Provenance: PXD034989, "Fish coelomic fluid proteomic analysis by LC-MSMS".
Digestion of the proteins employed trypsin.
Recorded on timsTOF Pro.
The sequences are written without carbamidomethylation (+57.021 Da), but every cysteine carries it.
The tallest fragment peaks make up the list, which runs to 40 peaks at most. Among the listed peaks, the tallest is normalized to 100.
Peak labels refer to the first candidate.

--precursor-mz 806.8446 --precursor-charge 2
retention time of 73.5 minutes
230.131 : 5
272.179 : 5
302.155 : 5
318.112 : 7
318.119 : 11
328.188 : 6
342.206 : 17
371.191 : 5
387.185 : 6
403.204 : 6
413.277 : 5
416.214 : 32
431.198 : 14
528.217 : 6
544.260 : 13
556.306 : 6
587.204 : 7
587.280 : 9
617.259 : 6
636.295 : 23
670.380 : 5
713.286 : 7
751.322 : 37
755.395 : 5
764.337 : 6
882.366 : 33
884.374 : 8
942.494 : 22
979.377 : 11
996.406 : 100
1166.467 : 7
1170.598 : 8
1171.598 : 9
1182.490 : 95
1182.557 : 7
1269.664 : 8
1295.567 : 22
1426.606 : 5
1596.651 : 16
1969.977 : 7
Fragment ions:
* 636.295 = y5
* 751.322 = y6 +D
* 882.366 = y7 +M
* 996.406 = y8 +N
* 1182.490 = y9 +W
* 1295.567 = y10 +L
* 1426.606 = y11 +M
* 318.112 = b3 +GEM
* 431.198 = b4 +L
* 403.204 = y3-NH3
* 979.377 = y8-NH3
Ranked matches:
  GEMLWNMDSESWK (firm)
Modifications: none | Calculated monoisotopic mass: 1611.6698 Da | Precursor mass error: +3.0 ppm | Observed mass: 1611.675 Da | Order taken from the database: G1-E2, S9-K13